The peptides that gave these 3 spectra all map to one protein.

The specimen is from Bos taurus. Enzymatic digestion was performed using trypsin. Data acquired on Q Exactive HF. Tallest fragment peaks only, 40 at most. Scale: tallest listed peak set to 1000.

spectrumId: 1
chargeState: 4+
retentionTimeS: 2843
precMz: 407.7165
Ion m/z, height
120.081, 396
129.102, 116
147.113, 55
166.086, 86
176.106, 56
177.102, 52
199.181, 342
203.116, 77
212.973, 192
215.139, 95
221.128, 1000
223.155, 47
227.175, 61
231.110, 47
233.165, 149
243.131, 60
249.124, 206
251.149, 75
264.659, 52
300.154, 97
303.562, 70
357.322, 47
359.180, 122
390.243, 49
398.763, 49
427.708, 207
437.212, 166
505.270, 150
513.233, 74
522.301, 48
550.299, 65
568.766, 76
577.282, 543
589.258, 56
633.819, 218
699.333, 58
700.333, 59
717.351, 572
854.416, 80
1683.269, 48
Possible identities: {"TFIIGELHPDDRSK": "99%"}
What each peak is:
m/z 120.08: immonium F
m/z 129.10: y1-18
m/z 147.11: y1
m/z 199.18: internal II-28
m/z 221.13: a2
m/z 223.16: internal LH-28
m/z 227.18: internal II
m/z 231.11: b2-18
m/z 249.12: b2
m/z 251.15: internal LH
m/z 300.15: internal IGE
m/z 359.18: y6^2
m/z 390.24: y3
m/z 427.71: y7^2
m/z 437.21: internal GELH
m/z 505.27: y4
m/z 568.77: y10-17^2
m/z 577.28: y10^2
m/z 633.82: y11^2
m/z 699.33: y6-18
m/z 700.33: y6-17
m/z 717.35: y6
m/z 854.42: y7

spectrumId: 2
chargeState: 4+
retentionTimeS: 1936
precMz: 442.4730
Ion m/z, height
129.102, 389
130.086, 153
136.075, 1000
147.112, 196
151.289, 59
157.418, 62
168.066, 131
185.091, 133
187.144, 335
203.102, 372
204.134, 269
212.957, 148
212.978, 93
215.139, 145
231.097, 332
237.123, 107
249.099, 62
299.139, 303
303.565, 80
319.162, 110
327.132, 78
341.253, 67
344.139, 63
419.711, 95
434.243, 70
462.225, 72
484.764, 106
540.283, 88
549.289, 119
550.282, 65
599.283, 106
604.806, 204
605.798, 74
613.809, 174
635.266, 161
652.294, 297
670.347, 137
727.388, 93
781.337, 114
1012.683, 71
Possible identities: {"YYTLEEIQKHNNSK": "99%"}
What each peak is:
m/z 129.10: y1-18
m/z 130.09: y1-17
m/z 136.08: immonium Y
m/z 147.11: y1
m/z 187.14: internal TL-28
m/z 215.14: internal TL
m/z 299.14: a2
m/z 327.13: b2
m/z 419.71: y7-17^2
m/z 462.23: y4
m/z 484.76: y8^2
m/z 540.28: y9-18^2
m/z 549.29: y9^2
m/z 599.28: y5
m/z 604.81: y10-18^2
m/z 613.81: y10^2
m/z 652.29: b5-18
m/z 670.35: y11^2
m/z 727.39: y6
m/z 781.34: b6-18

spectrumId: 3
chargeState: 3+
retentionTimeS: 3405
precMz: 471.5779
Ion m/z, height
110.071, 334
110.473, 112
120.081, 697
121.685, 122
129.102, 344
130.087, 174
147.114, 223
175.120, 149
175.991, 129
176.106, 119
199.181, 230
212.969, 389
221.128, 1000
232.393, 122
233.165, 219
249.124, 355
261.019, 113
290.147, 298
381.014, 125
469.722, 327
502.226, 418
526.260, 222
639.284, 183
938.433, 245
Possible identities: {"TFIIGELHPDDR": "99%"}
What each peak is:
m/z 110.07: immonium H
m/z 120.08: immonium F
m/z 175.12: y1
m/z 221.13: a2
m/z 249.12: b2
m/z 290.15: y2
m/z 469.72: y8^2
m/z 502.23: y4
m/z 526.26: y9^2
m/z 639.28: y5
m/z 938.43: y8

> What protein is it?
Cytochrome b5 (CYB5A, P00171).

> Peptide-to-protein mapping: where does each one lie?
YYTLEEIQKHNNSK (11-24), TFIIGELHPDDR (78-89), TFIIGELHPDDRSK (78-91).

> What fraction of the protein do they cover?
That is 28 of 134 residues, so 21%.